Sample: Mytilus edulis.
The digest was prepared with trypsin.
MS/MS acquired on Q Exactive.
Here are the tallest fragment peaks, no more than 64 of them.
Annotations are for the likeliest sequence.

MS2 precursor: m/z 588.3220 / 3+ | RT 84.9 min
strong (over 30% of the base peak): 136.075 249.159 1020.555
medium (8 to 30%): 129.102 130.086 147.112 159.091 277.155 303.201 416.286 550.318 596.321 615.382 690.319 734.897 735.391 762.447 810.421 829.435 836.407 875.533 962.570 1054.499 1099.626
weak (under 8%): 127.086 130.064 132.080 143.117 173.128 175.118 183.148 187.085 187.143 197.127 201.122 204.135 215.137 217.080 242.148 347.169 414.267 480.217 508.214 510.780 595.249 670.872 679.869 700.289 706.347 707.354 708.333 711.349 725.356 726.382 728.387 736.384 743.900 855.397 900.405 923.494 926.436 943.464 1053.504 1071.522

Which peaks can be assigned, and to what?
147.11	y1
303.20	y3
416.29	y4
615.38	y6
762.45	y7
875.53	y8
962.57	y9
1099.63	y10
550.32	y10++
679.87	y13++
743.90	y14++
277.16	b2
129.10	y1-H2O
130.09	y1-NH3
670.87	y13-H2O++
734.90	y14-H2O++
735.39	y14-NH3++
249.16	a2
173.13	SI-CO internal
201.12	SI internal
242.15	IQ internal
347.17	FAQ internal
136.08	imm. Y

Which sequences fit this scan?
YIQSATHSIFAQIGVK, very high